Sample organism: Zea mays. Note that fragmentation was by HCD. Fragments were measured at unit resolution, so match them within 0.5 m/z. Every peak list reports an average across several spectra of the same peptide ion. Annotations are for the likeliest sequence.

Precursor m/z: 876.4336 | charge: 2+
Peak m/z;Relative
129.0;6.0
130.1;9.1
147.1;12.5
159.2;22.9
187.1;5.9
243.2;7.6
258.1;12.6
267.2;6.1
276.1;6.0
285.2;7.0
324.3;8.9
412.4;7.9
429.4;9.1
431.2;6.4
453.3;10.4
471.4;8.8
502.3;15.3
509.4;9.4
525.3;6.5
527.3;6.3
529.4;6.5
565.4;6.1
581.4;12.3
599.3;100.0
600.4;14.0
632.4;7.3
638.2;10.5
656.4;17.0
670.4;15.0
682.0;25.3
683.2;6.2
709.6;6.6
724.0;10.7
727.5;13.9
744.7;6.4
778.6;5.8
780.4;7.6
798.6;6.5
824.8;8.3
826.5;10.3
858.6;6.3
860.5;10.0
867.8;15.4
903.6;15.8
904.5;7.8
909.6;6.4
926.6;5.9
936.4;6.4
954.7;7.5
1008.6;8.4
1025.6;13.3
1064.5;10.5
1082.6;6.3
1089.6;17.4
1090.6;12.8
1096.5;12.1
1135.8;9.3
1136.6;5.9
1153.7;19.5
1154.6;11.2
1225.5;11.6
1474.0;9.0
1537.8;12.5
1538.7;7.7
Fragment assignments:
y1+ +K 147.1
y2+ +E 276.1
y4+ +PE 502.3
y5+ +P 599.3
y6+ +A 670.4
y9+ +VQQ 1025.6
y10+ +A 1096.5
y11+ +E 1225.5
y12++ +H 682.0
b2+ +EL 243.2
b4+ +FH 527.3
b5+ +E 656.4
b6+ +A 727.5
b7+ +V 826.5
b8+ +Q 954.7
b9+ +Q 1082.6
b10+ +A 1153.7
y1-NH3+ 130.1
y2-H2O+ 258.1
y5-H2O+ 581.4
y7-H2O+ 780.4
y8-NH3+ 909.6
y9-NH3+ 1008.6
b4-H2O+ 509.4
b5-H2O+ 638.2
b6-H2O+ 709.6
b8-H2O+ 936.4
b9-H2O+ 1064.5
b10-H2O+ 1135.8
precursor-H2O++ 867.8
y5+ isotope 600.4
b10+ isotope 1154.6
Proposed sequence: ELFHEAVQQAPPEEK (confidence 99%)
PTMs: none
Calculated mass: 1750.8526 Da
Order not fixed by the main ion series: E1-L2, P12-E13